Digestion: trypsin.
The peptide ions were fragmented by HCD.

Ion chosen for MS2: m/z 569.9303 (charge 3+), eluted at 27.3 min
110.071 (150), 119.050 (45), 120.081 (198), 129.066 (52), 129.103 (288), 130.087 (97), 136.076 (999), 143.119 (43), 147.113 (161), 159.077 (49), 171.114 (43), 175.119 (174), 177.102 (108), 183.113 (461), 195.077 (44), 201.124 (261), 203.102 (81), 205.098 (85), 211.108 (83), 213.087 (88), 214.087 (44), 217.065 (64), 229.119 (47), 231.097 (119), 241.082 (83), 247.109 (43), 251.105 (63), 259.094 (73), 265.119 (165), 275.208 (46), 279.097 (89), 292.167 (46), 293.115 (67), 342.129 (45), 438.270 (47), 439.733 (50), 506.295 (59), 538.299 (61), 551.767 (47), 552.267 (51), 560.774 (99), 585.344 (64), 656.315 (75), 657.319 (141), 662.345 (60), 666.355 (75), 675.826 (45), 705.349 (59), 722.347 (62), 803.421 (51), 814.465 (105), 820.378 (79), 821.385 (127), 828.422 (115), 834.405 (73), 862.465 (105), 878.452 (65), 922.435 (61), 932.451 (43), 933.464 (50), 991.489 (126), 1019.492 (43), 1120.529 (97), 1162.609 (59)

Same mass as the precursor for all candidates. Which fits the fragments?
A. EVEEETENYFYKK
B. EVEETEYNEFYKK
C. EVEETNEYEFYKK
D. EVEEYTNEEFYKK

EVEETEYNEFYKK, choice B. Number of matched b and y ions: 7 for A, 10 for B, 8 for C and 6 for D.

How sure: confident
Annotated peaks:
imm(Y): 136.08
y1-H2O: 129.10
a2: 201.12
imm(F): 120.08
y1: 147.11
y7: 991.49
y6: 828.42
y8^2: 560.77
y1-NH3: 130.09
y8: 1120.53
b2-H2O: 211.11
y4: 585.34
y8-H2O^2 13C: 552.27
y8-H2O^2: 551.77
b2: 229.12
y3: 438.27
y2: 275.21
y10^2: 675.83
Likely also present: YEFM[+15.9949]TSEHQYISR, 3+, precursor 569.59. Ions: y1 175.12, b2 293.12, y4 538.30, y5 666.36, y6 803.42, y8 1019.49